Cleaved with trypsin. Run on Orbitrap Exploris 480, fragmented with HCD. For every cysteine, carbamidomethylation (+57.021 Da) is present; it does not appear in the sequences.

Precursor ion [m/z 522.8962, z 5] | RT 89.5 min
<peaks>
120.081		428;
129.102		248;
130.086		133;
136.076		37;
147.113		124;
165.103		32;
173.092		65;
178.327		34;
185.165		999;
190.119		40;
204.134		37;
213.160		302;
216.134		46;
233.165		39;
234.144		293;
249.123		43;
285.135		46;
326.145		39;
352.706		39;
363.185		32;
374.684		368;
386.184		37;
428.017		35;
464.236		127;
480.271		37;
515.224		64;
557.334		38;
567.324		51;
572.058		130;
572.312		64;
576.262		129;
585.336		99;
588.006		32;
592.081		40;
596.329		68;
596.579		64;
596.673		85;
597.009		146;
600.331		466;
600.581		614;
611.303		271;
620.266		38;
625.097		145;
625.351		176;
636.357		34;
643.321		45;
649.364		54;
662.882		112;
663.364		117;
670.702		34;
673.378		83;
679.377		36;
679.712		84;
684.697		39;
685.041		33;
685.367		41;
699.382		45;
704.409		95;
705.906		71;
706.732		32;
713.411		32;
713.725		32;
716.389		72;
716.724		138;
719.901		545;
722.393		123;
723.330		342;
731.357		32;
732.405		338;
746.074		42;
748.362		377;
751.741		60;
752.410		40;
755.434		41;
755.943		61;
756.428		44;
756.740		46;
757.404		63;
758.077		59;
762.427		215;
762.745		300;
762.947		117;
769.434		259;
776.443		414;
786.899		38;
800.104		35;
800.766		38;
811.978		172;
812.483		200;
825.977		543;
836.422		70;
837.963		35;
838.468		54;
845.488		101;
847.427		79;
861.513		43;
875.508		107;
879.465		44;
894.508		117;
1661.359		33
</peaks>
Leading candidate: LVITARSIAIMRPNNLVHFTESK - 99%
Mods: none
Mass error: -1.1 ppm
Observed mass: 2609.445 Da
What each peak is: y1 147.113; y2 234.144; y3 363.185; y4 464.236; y5 611.303; y6 748.362; y6++ 374.684; y7 847.427; y13++ 786.899; y21+++ 800.104; b2 213.160; b15++ 825.977; y1-H2O 129.102; y1-NH3 130.086; y2-H2O 216.134; y3-H2O++ 173.092; a2 185.165; int(PNN) 326.145; int(HFT) 386.184; int(HFTE) 515.224; immonium F 120.081